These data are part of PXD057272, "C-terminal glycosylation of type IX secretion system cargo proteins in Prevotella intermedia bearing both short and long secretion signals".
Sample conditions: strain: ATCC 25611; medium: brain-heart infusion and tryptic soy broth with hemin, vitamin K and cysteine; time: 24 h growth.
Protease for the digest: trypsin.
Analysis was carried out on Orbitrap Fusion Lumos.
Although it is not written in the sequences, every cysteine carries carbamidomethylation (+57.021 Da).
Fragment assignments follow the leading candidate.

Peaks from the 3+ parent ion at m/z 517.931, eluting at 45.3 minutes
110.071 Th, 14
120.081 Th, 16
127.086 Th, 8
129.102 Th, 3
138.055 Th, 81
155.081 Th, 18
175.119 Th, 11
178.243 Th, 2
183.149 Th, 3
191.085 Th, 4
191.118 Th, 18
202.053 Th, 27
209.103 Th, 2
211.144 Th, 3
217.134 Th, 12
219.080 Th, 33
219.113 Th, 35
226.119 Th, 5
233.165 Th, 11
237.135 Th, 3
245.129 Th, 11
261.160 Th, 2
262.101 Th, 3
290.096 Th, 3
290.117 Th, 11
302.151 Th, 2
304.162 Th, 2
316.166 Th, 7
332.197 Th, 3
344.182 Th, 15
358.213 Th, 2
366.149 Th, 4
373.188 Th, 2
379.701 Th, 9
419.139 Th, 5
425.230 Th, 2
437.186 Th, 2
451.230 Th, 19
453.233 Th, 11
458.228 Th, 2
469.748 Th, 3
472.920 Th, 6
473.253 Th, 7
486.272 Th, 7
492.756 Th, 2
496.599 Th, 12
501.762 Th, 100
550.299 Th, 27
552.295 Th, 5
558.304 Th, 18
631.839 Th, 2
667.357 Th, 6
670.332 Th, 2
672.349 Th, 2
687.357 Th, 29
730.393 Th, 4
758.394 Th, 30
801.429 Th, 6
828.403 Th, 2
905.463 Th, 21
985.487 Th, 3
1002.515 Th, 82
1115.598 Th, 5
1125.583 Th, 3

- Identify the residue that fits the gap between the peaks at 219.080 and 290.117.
  Here the gap is 71.037, a match for alanine (A) with its residue mass of 71.037.

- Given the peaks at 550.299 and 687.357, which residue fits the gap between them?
  The interval measures 137.058 and matches histidine (H), residue mass 137.059.

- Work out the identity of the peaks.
  175.119 [y1]; 304.162 [y2]; 451.230 [y3]; 226.119 [y3++]; 550.299 [y4]; 687.357 [y5]; 344.182 [y5++]; 758.394 [y6]; 379.701 [y6++]; 905.463 [y7]; 453.233 [y7++]; 1002.515 [y8]; 501.762 [y8++]; 1115.598 [y9]; 558.304 [y9++]; 631.839 [y10++]; 667.357 [y11++]; 219.080 [b2]; 290.117 [b3]; 437.186 [b4]; 670.332 [y5-NH3]; 985.487 [y8-NH3]; 492.756 [y8-H2O++]; 155.081 [b2-CH4SO]; 373.188 [b4-CH4SO]; 486.272 [b5-CH4SO]; 730.393 [b7-CH4SO]; 801.429 [b8-CH4SO]; 191.085 [a2]; 496.599 [parent-CH4SO+++]; 183.149 [internal-LP-CO]; 191.118 [internal-AF-CO]; 209.103 [internal-AH]; 211.144 [internal-LP]; 217.134 [internal-PF-CO]; 219.113 [internal-AF]; 233.165 [internal-FL-CO]; 237.135 [internal-HV]; 245.129 [internal-PF]; 261.160 [internal-FL]; 316.166 [internal-PFA]; 332.197 [internal-AFL]; 358.213 [internal-FLP]; 366.149 [internal-M[Oxidation]AF]; 552.295 [internal-PFAHV]; 110.071 [imm. H]; 120.081 [imm. F]

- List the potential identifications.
  - AM[Oxidation]AFLPFAHVFER (confident, 99%)

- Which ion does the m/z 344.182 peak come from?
  The signal at m/z 344.182 corresponds to y5++, namely the last 5 residues (HVFER), charge 2+.

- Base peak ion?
  m/z 501.762 is identified as y8++, representing the last 8 residues (PFAHVFER), charge 2+.